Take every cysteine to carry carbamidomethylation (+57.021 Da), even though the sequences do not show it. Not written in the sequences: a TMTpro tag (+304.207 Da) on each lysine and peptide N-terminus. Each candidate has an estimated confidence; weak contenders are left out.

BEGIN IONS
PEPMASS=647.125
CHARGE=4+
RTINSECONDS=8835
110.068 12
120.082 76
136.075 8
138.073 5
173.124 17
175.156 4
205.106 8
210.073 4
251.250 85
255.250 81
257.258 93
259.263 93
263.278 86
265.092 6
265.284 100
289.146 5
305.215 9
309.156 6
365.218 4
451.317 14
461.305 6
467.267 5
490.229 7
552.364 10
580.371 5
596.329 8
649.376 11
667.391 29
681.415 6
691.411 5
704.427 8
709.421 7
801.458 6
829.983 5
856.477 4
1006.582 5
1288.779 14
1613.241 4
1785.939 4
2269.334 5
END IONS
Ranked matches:
#1 FGSLFKPTDGFLDTK - 0.99
Modifications: only the fixed ones; Chemical formula: C103[13C]21H192N20[15N]6O32; Bond coverage: 8 of 14; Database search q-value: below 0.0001; Measured neutral mass: 2584.471 Da; Residues whose order the peaks leave open: F1-S3, P7-D9, G10-L12
What each peak is: imm(F) (120.08) | y3 (667.39) | b6 (1288.78) | y1 (451.32) | y3-18 (649.38) | y2 (552.36) | tag ion (305.22) | b3 (596.33) | b4 (709.42) | b9^2+ (801.46) | b4-18 (691.41) | b5 (856.48)

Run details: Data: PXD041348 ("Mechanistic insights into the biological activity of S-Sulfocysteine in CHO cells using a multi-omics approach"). The origin of the sample is Cricetulus griseus. The sample: run type: fraction series; strain: CHO-K1 GS; material: cells; extract: tryptic peptides, high pH reversed-phase fraction; fraction: fraction 4. The digesting enzyme was trypsin. The instrument in this experiment was timsTOF Pro.